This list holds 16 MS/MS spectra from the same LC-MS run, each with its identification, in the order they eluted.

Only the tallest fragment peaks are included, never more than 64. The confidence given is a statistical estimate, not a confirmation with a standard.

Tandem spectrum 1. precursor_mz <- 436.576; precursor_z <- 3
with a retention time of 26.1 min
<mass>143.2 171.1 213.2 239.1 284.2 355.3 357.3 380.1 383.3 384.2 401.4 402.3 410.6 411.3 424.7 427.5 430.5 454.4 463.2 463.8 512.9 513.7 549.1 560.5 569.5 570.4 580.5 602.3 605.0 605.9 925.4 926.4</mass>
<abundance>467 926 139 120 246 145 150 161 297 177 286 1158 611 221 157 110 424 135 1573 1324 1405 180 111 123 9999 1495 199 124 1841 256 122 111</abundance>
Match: VALVPDHFAPNK
ID confidence: 90%
Formula: C61H94N16O16 | Explained intensity: 71%
Peak annotations: y8 (925.4), y8^2 (463.2), y9^2 (512.9), y10^2 (569.5), y11^2 (605.0), b2 (171.1), b3 (284.2), b4 (383.3), y4-H2O (411.3), a2 (143.2), p-H2O^3 (430.5)

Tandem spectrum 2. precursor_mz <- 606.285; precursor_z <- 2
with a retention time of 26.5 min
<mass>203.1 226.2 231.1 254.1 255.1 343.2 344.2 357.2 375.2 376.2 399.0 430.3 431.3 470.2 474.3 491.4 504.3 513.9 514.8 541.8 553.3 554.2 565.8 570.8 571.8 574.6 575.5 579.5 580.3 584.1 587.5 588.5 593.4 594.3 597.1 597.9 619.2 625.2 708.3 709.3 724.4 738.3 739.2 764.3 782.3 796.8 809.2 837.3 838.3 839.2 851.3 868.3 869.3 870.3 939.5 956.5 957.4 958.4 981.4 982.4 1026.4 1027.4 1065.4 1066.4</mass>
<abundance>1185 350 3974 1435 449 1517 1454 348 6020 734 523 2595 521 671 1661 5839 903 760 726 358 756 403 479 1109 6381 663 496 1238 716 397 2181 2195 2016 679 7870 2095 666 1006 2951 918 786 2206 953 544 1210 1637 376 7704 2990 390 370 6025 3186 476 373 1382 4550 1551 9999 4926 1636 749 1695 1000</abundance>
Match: TELC[Carbamidomethyl]DYSPVK
ID confidence: 99%
Formula: C52H82N12O19S | Explained intensity: 47% | From protein: Proline--tRNA ligase (proS, A0AAC9W351)
Peak annotations: y3 (343.2), y4 (430.3), y5 (593.4), y6 (708.3), y7 (868.3), y8 (981.4), y8^2 (491.4), b2 (231.1), b3 (344.2), b4 (504.3), b5 (619.2), b6 (782.3), b9 (1065.4), b6-H2O (764.3), a2 (203.1), p-H2O^2 (597.1), y4+i (431.3), y5+i (594.3), y6+i (709.3), y8+i (982.4), b9+i (1066.4)

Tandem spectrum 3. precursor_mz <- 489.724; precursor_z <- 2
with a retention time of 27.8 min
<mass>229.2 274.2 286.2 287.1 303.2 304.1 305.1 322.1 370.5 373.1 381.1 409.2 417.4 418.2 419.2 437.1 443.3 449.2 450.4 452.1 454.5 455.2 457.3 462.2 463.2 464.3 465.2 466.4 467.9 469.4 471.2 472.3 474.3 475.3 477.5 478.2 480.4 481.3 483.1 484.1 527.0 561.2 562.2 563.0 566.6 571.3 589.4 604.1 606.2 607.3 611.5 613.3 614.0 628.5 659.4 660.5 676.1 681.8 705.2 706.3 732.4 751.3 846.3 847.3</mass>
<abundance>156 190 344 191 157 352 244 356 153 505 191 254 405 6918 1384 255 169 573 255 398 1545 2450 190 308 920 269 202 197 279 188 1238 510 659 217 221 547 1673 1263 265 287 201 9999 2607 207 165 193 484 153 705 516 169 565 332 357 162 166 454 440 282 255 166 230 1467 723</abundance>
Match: AMAVGMDAVN
ID confidence: 98%
Formula: C39H67N11O14S2 | Explained intensity: 55%
Peak annotations: y4 (418.2), y6 (606.2), y7 (705.2), b4 (373.1), b6 (561.2), b9 (846.3), p-H2O^2 (480.4), y4+i (419.2), b6+i (562.2), b9+i (847.3)

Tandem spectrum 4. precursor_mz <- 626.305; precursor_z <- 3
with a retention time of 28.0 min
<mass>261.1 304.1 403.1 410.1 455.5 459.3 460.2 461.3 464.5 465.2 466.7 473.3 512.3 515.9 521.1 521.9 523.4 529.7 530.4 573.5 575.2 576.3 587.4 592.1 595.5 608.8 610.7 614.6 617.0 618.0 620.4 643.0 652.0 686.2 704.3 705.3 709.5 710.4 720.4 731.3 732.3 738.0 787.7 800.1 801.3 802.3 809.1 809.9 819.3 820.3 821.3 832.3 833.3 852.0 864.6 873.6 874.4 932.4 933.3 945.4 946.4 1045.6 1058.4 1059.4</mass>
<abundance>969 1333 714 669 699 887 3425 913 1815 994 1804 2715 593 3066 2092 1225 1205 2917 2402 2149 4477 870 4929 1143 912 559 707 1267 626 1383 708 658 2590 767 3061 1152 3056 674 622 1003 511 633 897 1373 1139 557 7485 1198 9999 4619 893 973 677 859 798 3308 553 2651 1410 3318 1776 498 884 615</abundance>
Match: MEDNKITLLDEDGVER
ID confidence: 99%
Formula: C77H129N21O31S | Explained intensity: 72%
Peak annotations: y2 (304.1), y3 (403.1), y4 (460.2), y5 (575.2), y6 (704.3), y7 (819.3), y7^2 (410.1), y8 (932.4), y8^2 (466.7), y9 (1045.6), y9^2 (523.4), y14^2 (809.1), y15^2 (873.6), b2 (261.1), b6 (731.3), b7 (832.3), b8 (945.4), b8^2 (473.3), b9 (1058.4), b9^2 (529.7), b10^2 (587.4), b11^2 (652.0), b12^2 (709.5), b13^2 (738.0), b14^2 (787.7), b15^2 (852.0), y6-H2O (686.2), b11-H2O^2 (643.0), p-H2O^3 (620.4), y4+i (461.3), y5+i (576.3), y6+i (705.3), b6+i (732.3), y7+i (820.3), y8+i (933.3), b8+i (946.4), b9+i (1059.4)

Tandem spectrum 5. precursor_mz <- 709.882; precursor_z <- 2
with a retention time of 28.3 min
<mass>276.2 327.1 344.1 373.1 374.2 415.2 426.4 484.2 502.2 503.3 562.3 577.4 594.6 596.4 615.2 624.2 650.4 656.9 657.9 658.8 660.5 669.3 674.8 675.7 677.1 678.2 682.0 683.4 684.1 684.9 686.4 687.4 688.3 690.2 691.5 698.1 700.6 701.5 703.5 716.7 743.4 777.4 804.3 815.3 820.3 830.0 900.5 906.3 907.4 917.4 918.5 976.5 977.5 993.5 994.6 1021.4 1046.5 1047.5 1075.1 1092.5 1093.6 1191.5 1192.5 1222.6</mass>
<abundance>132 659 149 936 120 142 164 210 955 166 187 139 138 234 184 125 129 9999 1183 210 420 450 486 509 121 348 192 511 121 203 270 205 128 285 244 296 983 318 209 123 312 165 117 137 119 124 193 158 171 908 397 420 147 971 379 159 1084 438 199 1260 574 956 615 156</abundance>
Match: NIVVSYQIEPEK
ID confidence: 99%
Formula: C64H103N15O21 | Explained intensity: 39% | From protein: Band 7 domain-containing protein (B2M23_00160, A0AAC9W0M6)
Peak annotations: y3 (373.1), y4 (502.2), y6 (743.4), y8 (993.5), y9 (1092.5), y10 (1191.5), y10^2 (596.4), b3 (327.1), b8 (917.4), b9 (1046.5), y4-H2O (484.2), y8-NH3 (976.5), p-H2O^2 (700.6), y3+i (374.2), y4+i (503.3), b8+i (918.5), y8-NH3+i (977.5), y8+i (994.6), b9+i (1047.5), y9+i (1093.6), y10+i (1192.5)

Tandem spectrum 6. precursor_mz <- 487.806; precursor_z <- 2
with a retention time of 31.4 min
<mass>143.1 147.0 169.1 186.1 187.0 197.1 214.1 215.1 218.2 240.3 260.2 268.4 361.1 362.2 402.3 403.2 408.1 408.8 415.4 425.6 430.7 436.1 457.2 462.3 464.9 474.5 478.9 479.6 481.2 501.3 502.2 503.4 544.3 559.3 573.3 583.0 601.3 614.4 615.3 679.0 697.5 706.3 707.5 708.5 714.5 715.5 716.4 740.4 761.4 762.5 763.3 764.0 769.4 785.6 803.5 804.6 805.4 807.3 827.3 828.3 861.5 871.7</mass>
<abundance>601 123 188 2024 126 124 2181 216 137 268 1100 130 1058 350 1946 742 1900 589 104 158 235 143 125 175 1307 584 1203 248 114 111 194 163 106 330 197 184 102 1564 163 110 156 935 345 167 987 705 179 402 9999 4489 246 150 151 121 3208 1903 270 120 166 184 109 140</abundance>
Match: NVFIVALAK
ID confidence: 99%
Formula: C47H79N11O11 | Explained intensity: 57%
Peak annotations: y4 (402.3), y6 (614.4), y7 (761.4), y8^2 (430.7), b2 (214.1), b3 (361.1), b7-NH3 (740.4), a2 (186.1), p-H2O^2 (478.9), b3+i (362.2), y4+i (403.2), y6+i (615.3), y7+i (762.5)

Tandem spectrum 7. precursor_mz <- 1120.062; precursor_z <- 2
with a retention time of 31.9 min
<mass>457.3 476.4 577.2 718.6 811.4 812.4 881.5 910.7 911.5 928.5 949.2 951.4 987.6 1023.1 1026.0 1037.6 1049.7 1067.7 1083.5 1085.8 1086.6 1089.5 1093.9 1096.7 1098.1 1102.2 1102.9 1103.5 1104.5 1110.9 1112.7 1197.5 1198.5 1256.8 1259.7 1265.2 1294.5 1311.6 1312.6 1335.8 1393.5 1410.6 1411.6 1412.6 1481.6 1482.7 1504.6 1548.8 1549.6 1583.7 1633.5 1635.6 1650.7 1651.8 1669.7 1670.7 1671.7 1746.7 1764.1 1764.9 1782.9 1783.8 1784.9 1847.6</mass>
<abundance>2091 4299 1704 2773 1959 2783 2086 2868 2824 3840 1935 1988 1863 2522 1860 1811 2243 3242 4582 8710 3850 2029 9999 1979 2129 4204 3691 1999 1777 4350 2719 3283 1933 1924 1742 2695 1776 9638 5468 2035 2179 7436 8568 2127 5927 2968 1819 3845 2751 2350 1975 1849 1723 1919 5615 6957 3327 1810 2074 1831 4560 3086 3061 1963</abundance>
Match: NTQIISTAVNNSDYEITDLK
ID confidence: 99%
Formula: C95H155N25O37 | Explained intensity: 43%
Peak annotations: y4 (476.4), y7 (881.5), y9 (1083.5), y10 (1197.5), y11 (1311.6), y12 (1410.6), y13 (1481.6), y15 (1669.7), y16 (1782.9), b4 (457.3), b9 (928.5), b15 (1650.7), y15-H2O (1651.8), y16-H2O (1764.9), b8-H2O (811.4), b8-NH3 (812.4), b16-NH3 (1746.7), p-H2O^2 (1110.9), y10+i (1198.5), y11+i (1312.6), y13+i (1482.7), y15+i (1670.7), y16+i (1783.8)

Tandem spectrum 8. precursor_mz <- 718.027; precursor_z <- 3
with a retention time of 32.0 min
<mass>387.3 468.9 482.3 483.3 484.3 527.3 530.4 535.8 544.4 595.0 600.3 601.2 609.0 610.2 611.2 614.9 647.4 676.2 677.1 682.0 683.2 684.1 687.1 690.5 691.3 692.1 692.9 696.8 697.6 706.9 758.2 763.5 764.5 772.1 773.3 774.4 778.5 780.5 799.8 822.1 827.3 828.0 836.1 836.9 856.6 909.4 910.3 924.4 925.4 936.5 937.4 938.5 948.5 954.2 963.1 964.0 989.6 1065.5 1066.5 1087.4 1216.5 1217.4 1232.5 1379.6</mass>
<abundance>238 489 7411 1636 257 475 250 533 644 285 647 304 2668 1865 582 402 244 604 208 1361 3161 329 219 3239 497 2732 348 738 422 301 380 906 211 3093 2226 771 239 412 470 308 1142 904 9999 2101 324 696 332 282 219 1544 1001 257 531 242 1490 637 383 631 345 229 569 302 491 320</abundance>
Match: NLGFHLNQYEYYQPPLR
ID confidence: 99%
Formula: C101H142N26O27 | Explained intensity: 64%
Peak annotations: y4 (482.3), y5 (610.2), y6 (773.3), y7 (936.5), y8 (1065.5), y9^2 (614.9), y15^2 (963.1), b8 (924.4), b9 (1087.4), b9^2 (544.4), b10 (1216.5), b10^2 (609.0), b11 (1379.6), b11^2 (690.5), b12^2 (772.1), b13^2 (836.1), b16^2 (989.6), b13-H2O^2 or b13-NH3^2 (827.3), y4+i (483.3), y5+i (611.2), y6+i (774.4), y7+i (937.4), y8+i (1066.5), b10+i (1217.4)

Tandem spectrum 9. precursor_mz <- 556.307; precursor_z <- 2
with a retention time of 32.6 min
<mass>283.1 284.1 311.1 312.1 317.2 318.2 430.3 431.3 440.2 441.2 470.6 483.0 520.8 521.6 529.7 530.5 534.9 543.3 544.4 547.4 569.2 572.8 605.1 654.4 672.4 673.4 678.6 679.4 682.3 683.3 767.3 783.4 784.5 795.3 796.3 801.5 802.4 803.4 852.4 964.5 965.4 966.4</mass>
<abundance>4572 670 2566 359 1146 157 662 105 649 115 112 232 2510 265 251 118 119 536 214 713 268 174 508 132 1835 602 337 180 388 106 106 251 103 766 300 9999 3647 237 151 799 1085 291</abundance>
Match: FYEEILGLK
ID confidence: 99%
Formula: C54H82N10O15 | Explained intensity: 83%
Peak annotations: y3 (317.2), y4 (430.3), y5 (543.3), y6 (672.4), y7 (801.5), y8 (964.5), b2 (311.1), b3 (440.2), b4 (569.2), b5 (682.3), b6 (795.3), b7 (852.4), b8 (965.4), y7-H2O (783.4), a2 (283.1), p-H2O^2 (547.4), y4+i (431.3), b3+i (441.2), y5+i (544.4), y6+i (673.4), b5+i (683.3), b6+i (796.3), y7+i (802.4), b8+i (966.4)

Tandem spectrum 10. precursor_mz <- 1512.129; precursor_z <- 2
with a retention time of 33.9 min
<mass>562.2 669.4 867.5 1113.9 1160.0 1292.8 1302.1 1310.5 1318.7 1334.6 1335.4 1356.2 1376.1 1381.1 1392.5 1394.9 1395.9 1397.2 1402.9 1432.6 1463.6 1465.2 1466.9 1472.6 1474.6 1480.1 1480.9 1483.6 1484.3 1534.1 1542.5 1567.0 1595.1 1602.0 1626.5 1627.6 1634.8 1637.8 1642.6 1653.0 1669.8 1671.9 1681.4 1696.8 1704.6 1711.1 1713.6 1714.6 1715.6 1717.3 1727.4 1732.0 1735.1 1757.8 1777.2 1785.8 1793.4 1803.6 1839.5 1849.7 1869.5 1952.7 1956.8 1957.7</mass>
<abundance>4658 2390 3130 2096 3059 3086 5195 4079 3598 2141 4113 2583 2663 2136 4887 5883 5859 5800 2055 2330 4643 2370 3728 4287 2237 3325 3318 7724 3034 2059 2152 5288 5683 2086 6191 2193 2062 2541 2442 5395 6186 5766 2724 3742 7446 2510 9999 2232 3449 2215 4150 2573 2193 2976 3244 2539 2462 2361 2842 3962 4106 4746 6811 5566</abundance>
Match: SM[Oxidation]GEGPEYEAGWSYGADC[Carbamidomethyl]GVNDLAAIC[Carbamidomethyl]K
ID confidence: 90%
Formula: C127H187N33O47S3 | Explained intensity: 30%
Peak annotations: y5 (562.2), y12 (1335.4), y14 (1463.6), y15 (1626.5), y16 (1713.6), y18 (1956.8), y24^2 (1302.1), y26^2 (1394.9), b12 (1310.5), b13 (1397.2), b17 (1803.6), b14-H2O (1542.5), y15+i (1627.6), y16+i (1714.6), y18+i (1957.7)

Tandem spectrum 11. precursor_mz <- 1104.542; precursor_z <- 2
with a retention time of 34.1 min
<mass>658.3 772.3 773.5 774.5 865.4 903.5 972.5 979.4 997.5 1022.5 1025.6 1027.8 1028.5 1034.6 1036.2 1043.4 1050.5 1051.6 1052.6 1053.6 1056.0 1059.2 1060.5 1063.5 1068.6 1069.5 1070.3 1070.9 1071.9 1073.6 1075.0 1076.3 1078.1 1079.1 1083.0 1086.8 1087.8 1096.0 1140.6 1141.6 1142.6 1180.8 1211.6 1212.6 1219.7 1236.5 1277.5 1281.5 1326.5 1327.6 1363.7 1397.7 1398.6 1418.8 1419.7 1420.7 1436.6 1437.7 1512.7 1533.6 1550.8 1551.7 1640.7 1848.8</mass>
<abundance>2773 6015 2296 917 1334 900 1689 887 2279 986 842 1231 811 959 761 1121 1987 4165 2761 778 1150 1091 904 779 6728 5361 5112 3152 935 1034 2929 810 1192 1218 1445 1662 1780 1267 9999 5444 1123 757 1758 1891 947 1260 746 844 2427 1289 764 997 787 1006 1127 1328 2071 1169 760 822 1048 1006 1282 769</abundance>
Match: AYSFVENADAPATVNPSLWR
ID confidence: 90%
Formula: C100H146N26O31 | Explained intensity: 46%
Peak annotations: y5 (658.3), y6 (772.3), y8 (972.5), y9 (1043.4), y10 (1140.6), y11 (1211.6), y12 (1326.5), y13 (1397.7), y15 (1640.7), b9 (997.5), b12 (1236.5), b14 (1436.6), b15 (1550.8), y9-H2O (1025.6), b8-NH3 (865.4), b9-H2O (979.4), b10-H2O (1050.5), b14-NH3 (1419.7), b15-NH3 (1533.6), y6+i (773.5), y10+i (1141.6), y12+i (1327.6), y13+i (1398.6), b14+i (1437.7), b15+i (1551.7)

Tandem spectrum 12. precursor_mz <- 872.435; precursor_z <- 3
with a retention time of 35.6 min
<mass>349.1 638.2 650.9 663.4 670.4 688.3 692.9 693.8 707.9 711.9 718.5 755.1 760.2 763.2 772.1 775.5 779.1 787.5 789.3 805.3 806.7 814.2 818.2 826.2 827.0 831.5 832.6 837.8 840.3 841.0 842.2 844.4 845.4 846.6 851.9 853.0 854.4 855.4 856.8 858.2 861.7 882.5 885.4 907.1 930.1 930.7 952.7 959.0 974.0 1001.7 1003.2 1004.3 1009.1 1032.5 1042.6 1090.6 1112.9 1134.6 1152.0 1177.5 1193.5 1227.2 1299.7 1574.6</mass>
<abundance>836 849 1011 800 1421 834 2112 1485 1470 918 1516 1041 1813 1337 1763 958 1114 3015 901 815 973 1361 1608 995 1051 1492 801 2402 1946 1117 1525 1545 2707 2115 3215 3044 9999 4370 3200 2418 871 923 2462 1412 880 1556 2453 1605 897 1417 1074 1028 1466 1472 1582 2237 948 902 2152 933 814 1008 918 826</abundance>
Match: DFITQLSAQSPASQVSVVSYASDSK
ID confidence: 90%
Formula: C113H179N29O42 | Explained intensity: 17%
Peak annotations: y3 (349.1), y6 (670.4), y8 (856.8), y10 (1042.6), y15^2 (763.2), y16^2 (806.7), y23^2 (1177.5), b6 (718.5), b15^2 (787.5), b18^2 (930.1), b21^2 (1090.6)

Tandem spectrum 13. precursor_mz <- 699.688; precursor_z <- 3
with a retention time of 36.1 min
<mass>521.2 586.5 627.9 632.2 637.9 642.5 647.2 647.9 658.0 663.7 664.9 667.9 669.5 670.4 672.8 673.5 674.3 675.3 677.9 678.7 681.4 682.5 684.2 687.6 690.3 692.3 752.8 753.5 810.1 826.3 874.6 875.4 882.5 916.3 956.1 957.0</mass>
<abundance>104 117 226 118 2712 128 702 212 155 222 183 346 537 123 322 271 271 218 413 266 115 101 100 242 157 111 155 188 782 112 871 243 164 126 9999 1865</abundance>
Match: SVYENVAYAMEIIGRPER
ID confidence: 90%
Formula: C92H145N25O29S | Explained intensity: 64% | From protein: Cell division ATP-binding protein FtsE (ftsE, A0AAC9QW66)
Peak annotations: y11^2 (667.9), y14^2 (810.1), y15^2 (874.6), y16^2 (956.1), y16^3 (637.9)

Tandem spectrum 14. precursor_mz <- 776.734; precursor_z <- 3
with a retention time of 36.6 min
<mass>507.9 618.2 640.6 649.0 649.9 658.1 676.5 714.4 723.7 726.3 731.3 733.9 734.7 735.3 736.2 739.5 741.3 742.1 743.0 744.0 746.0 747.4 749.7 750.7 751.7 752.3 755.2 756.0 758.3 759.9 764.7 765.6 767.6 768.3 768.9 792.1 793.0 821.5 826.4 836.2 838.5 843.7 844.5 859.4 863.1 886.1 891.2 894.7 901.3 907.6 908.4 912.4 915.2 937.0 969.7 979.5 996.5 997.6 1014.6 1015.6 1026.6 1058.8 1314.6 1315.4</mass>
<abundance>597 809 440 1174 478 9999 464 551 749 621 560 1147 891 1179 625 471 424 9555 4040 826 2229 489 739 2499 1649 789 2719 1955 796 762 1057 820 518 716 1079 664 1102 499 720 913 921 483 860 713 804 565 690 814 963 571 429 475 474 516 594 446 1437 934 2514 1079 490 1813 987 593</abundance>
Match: VISEASASVGIPDGWIQNLESR
ID confidence: 90%
Formula: C101H162N28O35 | Explained intensity: 37% | From protein: Gamma-glutamyl phosphate reductase (proA, A0AAC9W596)
Peak annotations: y5 (618.2), y7 (859.4), y11 (1314.6), y12^2 (714.4), y15^2 (836.2), y20^2 (1058.8), b9 (844.5), b10 (901.3), b11 (1014.6), b11^2 (507.9), b15^2 (735.3), y11-H2O^2 (649.0), y13-H2O^2 (733.9), b9-H2O (826.4), b11-H2O (996.5), y11^2 or b7 (658.1), b11-H2O+i (997.6), b11+i (1015.6), y11+i (1315.4)

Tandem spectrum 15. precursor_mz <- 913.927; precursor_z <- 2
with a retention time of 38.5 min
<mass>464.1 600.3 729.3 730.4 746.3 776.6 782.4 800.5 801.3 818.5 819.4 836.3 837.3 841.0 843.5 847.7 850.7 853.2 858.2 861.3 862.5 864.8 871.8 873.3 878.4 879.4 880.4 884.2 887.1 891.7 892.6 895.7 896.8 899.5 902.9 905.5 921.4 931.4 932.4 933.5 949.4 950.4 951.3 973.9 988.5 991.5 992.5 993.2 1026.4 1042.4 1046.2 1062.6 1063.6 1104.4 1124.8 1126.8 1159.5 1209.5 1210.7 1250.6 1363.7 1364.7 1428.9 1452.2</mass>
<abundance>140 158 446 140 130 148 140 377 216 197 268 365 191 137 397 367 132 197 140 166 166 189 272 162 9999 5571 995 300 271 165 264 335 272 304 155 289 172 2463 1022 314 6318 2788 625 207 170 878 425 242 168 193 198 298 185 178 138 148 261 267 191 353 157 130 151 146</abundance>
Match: TTSAAGEFAIPGFLSNED
ID confidence: 90%
Formula: C80H119N19O30 | Explained intensity: 73% | From protein: Cell division protein FtsZ (ftsZ, A0AAC9QXG7)
Peak annotations: y8 (878.4), y9 (991.5), y10 (1062.6), y11 (1209.5), b9 (836.3), b10 (949.4), b13 (1250.6), b10-H2O (931.4), b9+i (837.3), y8+i (879.4), b10-H2O+i (932.4), b10+i (950.4), y9+i (992.5), y10+i (1063.6), y11+i (1210.7)

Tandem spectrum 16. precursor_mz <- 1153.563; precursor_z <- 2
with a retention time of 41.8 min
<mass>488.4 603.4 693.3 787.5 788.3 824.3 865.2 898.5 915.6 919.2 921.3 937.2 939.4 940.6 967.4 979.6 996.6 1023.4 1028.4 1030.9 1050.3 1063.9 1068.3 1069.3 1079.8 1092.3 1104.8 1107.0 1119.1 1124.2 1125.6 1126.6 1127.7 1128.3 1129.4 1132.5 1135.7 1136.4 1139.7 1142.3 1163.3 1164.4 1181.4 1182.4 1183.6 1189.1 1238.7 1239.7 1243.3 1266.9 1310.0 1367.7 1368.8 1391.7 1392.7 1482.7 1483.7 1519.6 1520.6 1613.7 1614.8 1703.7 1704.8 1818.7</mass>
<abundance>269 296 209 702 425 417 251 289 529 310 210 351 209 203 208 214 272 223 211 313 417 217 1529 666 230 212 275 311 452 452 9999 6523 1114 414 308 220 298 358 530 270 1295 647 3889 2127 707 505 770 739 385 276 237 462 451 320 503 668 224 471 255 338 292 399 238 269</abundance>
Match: AFTDEEMDEIPLQAIDDIIK
ID confidence: 99%
Formula: C101H160N22O37S | Explained intensity: 77% | From protein: Uncharacterized protein (B2M23_05385, A0AAC9W2L2)
Peak annotations: y4 (488.4), y5 (603.4), y7 (787.5), y8 (915.6), y9 (1028.4), y10 (1125.6), y11 (1238.7), y12 (1367.7), y13 (1482.7), y14 (1613.7), b6 (693.3), b7 (824.3), b8 (939.4), b9 (1068.3), b10 (1181.4), b12 (1391.7), b13 (1519.6), b15 (1703.7), b16 (1818.7), y8-NH3 (898.5), b8-H2O (921.3), b9-H2O (1050.3), b10-H2O (1163.3), b9+i (1069.3), y10+i (1126.6), b10-H2O+i (1164.4), b10+i (1182.4), y11+i (1239.7), y12+i (1368.8), y13+i (1483.7), b13+i (1520.6), y14+i (1614.8), b15+i (1704.8)

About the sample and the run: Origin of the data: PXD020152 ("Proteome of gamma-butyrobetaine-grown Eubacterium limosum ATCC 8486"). organism=Eubacterium limosum. Proteome of Eubacterium limosum grown on gamma-butyrobetaine to identify enzymes for its demethylation. Four biological replicate cultures were analyzed; comparison to lactate-grown cells comes from earlier datasets. The sample: strain: ATCC 8486; genome: CP019962.1; material: cells; treatment: gamma-butyrobetaine as growth substrate; dose: 50 mM; medium: defined anaerobic low salt medium. Peptides were produced with trypsin as the protease. Recorded on Orbitrap Fusion. Low-resolution MS/MS; allow 0.5 m/z on fragment masses.